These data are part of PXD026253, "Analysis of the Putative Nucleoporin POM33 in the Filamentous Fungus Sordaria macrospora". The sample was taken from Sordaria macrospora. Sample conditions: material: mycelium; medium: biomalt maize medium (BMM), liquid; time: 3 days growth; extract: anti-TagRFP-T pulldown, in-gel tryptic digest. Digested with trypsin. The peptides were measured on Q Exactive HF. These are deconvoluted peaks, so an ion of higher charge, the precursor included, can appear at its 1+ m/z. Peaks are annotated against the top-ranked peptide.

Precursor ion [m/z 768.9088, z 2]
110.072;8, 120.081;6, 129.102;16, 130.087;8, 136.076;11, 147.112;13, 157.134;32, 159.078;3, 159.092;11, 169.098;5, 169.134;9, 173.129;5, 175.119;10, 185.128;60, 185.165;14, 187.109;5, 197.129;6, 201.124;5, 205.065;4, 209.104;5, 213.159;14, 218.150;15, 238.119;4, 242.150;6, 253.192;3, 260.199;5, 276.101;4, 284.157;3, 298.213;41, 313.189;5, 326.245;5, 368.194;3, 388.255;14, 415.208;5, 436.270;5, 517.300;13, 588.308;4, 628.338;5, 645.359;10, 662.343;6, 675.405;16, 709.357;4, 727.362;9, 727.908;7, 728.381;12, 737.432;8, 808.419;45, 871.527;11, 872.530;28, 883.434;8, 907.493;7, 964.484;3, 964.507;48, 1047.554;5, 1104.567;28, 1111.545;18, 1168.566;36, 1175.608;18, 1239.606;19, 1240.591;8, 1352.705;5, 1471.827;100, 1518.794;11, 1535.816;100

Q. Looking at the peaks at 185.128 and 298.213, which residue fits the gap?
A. Peak-to-peak difference 113.085; matches leucine or isoleucine (L/I), residue mass 113.084.

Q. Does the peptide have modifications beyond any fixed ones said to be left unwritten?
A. Yes, it is modified: oxidation on M6.

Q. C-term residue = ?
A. K, that is, lysine.

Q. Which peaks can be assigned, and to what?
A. 129.102 = y1-H2O; 130.087 = y1-NH3; 136.076 = immonium Y; 147.112 = y1; 157.134 = a2; 185.128 = b2; 201.124 = y2-NH3; 205.065 = internal-GM[Oxidation]; 218.150 = y2; 242.150 = internal-LAG; 276.101 = internal-AGM[Oxidation]; 298.213 = b3; 388.255 = y4; 517.300 = y5; 645.359 = y6; 808.419 = y7; 907.493 = y8; 964.507 = y9; 1047.554 = y10-CH4SO; 1104.567 = y11-CH4SO; 1111.545 = y10; 1168.566 = y11; 1175.608 = y12-CH4SO; 1239.606 = y12

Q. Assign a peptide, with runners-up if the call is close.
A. ALLAGM[Oxidation]GVYQEGIAK (confidence 99%)

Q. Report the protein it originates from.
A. Chitin synthase (SMACR_07828, A0A8S8ZTH5), residues 280 to 294.